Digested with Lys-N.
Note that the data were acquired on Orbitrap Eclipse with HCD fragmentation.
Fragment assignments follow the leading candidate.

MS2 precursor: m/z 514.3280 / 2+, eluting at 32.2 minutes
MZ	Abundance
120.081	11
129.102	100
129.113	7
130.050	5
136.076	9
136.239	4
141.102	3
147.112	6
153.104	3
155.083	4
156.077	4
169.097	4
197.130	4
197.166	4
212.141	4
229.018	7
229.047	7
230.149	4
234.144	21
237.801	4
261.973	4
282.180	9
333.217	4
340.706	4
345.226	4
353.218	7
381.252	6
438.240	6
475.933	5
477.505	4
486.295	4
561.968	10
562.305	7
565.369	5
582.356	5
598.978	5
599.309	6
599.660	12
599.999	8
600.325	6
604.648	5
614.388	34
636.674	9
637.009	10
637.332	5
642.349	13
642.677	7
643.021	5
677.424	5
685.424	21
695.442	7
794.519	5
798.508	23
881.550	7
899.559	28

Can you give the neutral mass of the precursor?
1026.641 Da, found by subtracting 1.00728 from the m/z and multiplying the difference by 2.

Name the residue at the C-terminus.
The residue is lysine (K).

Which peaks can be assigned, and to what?
147.11  y1
234.14  y2
333.22  y3
614.39  y6
685.42  y7
798.51  y8
899.56  y9
230.15  b2
582.36  b6
695.44  b7
794.52  b8
881.55  b9
129.10  y1-H2O
212.14  b2-H2O
677.42  b7-H2O
282.18  int(IAP)
353.22  int(IAPA)
381.25  int(PALV)

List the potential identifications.
KTIAPALVSK (near certain, 99%)

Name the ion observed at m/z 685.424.
m/z 685.424 is identified as y7, representing the last 7 residues (APALVSK), charge 1+.

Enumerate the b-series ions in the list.
b2, b6, b7, b8 and b9.

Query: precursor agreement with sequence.
Error in ppm: -2.2 (calculated m/z 514.3291).